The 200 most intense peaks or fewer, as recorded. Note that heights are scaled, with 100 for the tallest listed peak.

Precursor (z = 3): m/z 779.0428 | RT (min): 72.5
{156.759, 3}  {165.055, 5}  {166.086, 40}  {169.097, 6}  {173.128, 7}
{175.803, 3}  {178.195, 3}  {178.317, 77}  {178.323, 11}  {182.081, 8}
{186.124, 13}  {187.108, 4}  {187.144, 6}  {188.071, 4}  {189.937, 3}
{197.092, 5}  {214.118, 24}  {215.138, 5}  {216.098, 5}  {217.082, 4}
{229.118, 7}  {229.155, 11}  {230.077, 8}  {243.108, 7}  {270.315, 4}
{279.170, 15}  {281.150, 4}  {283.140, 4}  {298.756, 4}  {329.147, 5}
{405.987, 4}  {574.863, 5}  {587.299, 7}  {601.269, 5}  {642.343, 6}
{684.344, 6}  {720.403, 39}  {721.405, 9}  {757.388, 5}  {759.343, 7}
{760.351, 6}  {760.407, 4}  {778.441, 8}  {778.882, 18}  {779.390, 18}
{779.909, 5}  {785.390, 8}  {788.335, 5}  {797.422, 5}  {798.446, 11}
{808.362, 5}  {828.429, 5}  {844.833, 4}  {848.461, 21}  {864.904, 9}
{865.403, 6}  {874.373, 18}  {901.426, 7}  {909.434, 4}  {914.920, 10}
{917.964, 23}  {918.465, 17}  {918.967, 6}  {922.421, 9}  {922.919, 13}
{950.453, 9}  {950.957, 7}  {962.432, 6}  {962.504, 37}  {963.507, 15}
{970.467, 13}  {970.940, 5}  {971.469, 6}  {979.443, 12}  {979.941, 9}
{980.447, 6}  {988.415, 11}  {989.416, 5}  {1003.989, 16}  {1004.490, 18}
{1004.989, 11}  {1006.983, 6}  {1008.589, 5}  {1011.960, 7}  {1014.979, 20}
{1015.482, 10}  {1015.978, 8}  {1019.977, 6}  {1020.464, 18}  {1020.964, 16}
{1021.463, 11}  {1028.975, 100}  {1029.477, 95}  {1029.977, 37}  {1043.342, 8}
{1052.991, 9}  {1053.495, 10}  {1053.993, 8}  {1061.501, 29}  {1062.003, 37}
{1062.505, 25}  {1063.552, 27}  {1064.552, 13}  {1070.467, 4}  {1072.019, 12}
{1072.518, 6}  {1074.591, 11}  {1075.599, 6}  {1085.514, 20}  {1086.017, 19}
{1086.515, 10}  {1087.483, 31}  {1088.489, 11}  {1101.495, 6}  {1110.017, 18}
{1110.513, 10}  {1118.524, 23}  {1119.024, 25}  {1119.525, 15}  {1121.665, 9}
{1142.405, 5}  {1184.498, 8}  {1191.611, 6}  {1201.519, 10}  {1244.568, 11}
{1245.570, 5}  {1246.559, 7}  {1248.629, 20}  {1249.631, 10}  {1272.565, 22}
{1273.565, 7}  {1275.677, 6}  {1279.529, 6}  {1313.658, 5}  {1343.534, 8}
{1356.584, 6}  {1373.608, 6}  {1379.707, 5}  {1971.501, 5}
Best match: VNDGDMRLADGGATNQGRVEIF
P(correct): 99%
Modifications: none
Theoretical neutral mass: 2334.1023 Da
Explained intensity: 64%
Cleavages seen: 16 of 21
Source protein: Galectin-3-binding protein (LGALS3BP, Q08380)
Observed mass: 2334.107 Da
Peptide ends: one end was not made by the enzyme
Order not shown by the fragments: G4-D5, M6-R7, A9-D10, G17-R18, V19-E20
Annotation: 166.086 (y1) | 279.170 (y2) | 720.403 (y6) | 848.461 (y7) | 962.504 (y8) | 1063.552 (y9) | 1191.611 (y11) | 1248.629 (y12) | 917.964 (y17++) | 1003.989 (y19++) | 1061.501 (y20++) | 1118.524 (y21++) | 214.118 (b2) | 329.147 (b3) | 788.335 (b7) | 901.426 (b8) | 1087.483 (b10) | 1201.519 (b12) | 601.269 (b12++) | 1272.565 (b13) | 1373.608 (b14) | 808.362 (b16++) | 914.920 (b18++) | 1028.975 (b20++) | 1085.514 (b21++) | 587.299 (y11-H2O++) | 1052.991 (y20-NH3++) | 1110.017 (y21-NH3++) | 197.092 (b2-NH3) | 1184.498 (b12-NH3) | 1356.584 (b14-NH3) | 1019.977 (b20-H2O++) | 1020.464 (b20-NH3++) | 186.124 (a2) | 1244.568 (a13) | 216.098 (TN internal) | 229.118 (VE internal) | 230.077 (ND internal) | 243.108 (NQ internal) | 721.405 (y6 isotope) | 918.465 (y17++ isotope) | 918.967 (y17++ 2nd isotope) | 963.507 (y8 isotope) | 1004.490 (y19++ isotope) | 1004.989 (y19++ 2nd isotope) | 1020.964 (b20-NH3++ isotope) | 1021.463 (b20-NH3++ 2nd isotope) | 1029.477 (b20++ isotope) | 1029.977 (b20++ 2nd isotope) | 1053.495 (y20-NH3++ isotope) | 1053.993 (y20-NH3++ 2nd isotope) | 1062.003 (y20++ isotope) | 1062.505 (y20++ 2nd isotope) | 1064.552 (y9 isotope) | 1086.017 (b21++ isotope) | 1086.515 (b21++ 2nd isotope) | 1088.489 (b10 isotope) | 1110.513 (y21-NH3++ isotope) | 1119.024 (y21++ isotope) | 1119.525 (y21++ 2nd isotope) | 1245.570 (a13 isotope) | 1249.631 (y12 isotope) | 1273.565 (b13 isotope)

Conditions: The biological material was derived from Homo sapiens. Proteins were digested with chymotrypsin. Spectra were acquired by HCD fragmentation.